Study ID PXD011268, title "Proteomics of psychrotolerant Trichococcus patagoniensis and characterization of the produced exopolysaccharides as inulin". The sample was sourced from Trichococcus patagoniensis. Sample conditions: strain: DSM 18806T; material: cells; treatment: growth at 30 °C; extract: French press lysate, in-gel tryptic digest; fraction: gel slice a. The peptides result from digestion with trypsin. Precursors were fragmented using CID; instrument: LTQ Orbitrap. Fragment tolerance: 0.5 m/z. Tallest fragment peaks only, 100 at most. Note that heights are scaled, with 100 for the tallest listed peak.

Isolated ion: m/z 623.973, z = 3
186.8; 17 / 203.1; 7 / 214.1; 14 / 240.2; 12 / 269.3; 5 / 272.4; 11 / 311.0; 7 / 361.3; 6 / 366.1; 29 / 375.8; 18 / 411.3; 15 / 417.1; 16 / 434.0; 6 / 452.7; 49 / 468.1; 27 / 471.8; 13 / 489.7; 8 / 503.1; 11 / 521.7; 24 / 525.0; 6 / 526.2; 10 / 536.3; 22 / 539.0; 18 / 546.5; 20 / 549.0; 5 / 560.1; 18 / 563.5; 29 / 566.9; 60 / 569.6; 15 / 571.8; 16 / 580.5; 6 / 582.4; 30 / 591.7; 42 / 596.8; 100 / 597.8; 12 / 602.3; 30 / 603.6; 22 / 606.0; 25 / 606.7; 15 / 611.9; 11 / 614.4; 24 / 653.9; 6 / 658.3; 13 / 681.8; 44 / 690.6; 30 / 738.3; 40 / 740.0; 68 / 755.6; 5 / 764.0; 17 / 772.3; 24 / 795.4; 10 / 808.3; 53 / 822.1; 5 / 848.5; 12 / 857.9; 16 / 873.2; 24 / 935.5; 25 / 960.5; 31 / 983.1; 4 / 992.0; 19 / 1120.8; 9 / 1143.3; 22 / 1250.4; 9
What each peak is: {"361.3": "y(2)+", "375.8": "y(5)++", "525.0": "y(8)++", "822.1": "y(13)++", "755.6": "b(13)++", "848.5": "b(14)++", "580.5": "y(9)-H2O++", "681.8": "b(12)-H2O++", "935.5": "y(7)+ or b(8)+"}
Ranked matches:
#1 LNFM(ox)GNEIGQFLEWR (confidence 90%)
Modifications: oxidation on M4
Molecular formula: C85H124N22O24S
Monoisotopic mass: 1868.8880 Da
Bonds covered: 5 of 14
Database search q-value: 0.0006
Source protein: 1,4-alpha-glucan branching enzyme GlgB (glgB, A0A2T5IN37)
Location: 469-483
Precursor neutral mass: 1868.897 Da
Residues the ladder does not order: L1-N2, F3-E7, I8-Q10, F11-E13